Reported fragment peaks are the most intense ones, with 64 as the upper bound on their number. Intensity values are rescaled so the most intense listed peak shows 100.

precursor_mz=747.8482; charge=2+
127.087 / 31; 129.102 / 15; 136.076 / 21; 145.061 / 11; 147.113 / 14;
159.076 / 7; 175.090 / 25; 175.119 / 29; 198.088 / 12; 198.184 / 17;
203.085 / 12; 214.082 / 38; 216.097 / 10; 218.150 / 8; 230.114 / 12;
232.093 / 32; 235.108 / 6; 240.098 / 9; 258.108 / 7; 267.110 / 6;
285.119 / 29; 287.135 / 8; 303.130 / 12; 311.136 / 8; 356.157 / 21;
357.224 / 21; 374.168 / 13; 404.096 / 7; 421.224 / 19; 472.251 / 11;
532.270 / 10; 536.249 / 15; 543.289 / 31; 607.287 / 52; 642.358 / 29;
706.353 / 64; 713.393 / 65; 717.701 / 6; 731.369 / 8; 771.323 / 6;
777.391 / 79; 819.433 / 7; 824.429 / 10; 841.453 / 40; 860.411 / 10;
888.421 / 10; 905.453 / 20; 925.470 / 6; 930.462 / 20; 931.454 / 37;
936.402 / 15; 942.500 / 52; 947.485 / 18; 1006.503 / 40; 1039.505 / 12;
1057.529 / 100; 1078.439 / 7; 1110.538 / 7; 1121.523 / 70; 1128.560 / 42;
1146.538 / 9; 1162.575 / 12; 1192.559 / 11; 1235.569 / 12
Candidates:
#1 SGSAADTQAVADM(ox)VR: confident
Modified residues: oxidation on M13 | Formula: C58H99N19O25S | Precursor mass error: +2.6 ppm | Backbone bonds with an ion: 12 of 14 | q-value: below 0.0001 | Taxon: Schistosoma mansoni | Observed mass: 1493.682 Da | Stretches of unproven order: S1-G2, M13-V14
Annotation: b2 = 145.061; int(SA) = 159.076; y1 = 175.119; int(GSA-18) = 198.088; b3-18 = 214.082; int(GSA) = 216.097; int(TQ) = 230.114; b3 = 232.093; int(AAD) = 258.108; b4-18 = 285.119; int(GSAA) = 287.135; b4 = 303.130; b5-18 = 356.157; y3-64 = 357.224; b5 = 374.168; y3 = 421.224; y4-64 = 472.251; y4 = 536.249; y5-64 = 543.289; y5 = 607.287; y6-64 = 642.358; y6 = 706.353; y7-64 = 713.393; b9-18 = 771.323; y7 = 777.391; y8-64 = 841.453; y8 = 905.453; y9-64 = 942.500; y9 = 1006.503; y10-64 = 1057.529; y10 = 1121.523; y11-64 = 1128.560; y11 = 1192.559

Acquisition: The material is from Schistosoma mansoni. Sample conditions: material: esophageal fragment; time: adult, 45 days after mouse infection. The enzyme used for digestion was trypsin.